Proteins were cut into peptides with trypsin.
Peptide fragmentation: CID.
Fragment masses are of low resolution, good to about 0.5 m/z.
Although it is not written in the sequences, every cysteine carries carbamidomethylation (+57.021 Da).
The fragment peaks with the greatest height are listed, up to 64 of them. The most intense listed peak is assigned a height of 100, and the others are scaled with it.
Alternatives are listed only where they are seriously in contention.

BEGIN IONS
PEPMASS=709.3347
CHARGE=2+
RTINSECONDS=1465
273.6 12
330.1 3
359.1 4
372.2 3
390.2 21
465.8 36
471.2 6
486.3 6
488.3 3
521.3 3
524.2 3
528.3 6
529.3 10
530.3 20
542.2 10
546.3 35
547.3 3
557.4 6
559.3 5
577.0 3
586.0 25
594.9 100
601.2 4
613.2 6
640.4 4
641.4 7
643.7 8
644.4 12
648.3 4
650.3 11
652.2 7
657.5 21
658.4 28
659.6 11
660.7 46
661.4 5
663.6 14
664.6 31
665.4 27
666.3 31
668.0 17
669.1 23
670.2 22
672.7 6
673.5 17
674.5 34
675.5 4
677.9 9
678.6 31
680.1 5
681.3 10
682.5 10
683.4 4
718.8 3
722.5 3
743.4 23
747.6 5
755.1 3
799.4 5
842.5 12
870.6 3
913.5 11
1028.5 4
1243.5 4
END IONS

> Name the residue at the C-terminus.
That is arginine (R).

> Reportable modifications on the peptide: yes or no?
No modification to report.

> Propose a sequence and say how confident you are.
NDEEAVVDRGGTR
Confidence: near certain

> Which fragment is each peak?
mz,ion
594.9,y11++
465.8,y9++
546.3,y5+
658.4,b6+
586.0,y11-H2O++
743.4,y7-NH3+
390.2,y4+
530.3,y10++
842.5,y8-NH3+
644.4,y6-NH3+
913.5,y9-NH3+
659.6,b6+ 13C
529.3,y5-NH3+
542.2,b5-NH3+
641.4,b6-NH3+
471.2,b4-NH3+
528.3,y5-H2O+
661.4,y6+
559.3,b5+
1243.5,b12+
1028.5,b9+
359.1,b3+
640.4,b6-H2O+
488.3,b4+
547.3,y5+ 13C

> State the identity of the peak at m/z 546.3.
The ion y5+ accounts for m/z 546.3: the last 5 residues (RGGTR), charge 1+.

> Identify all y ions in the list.
y4, y5, y6, y9, y10 and y11.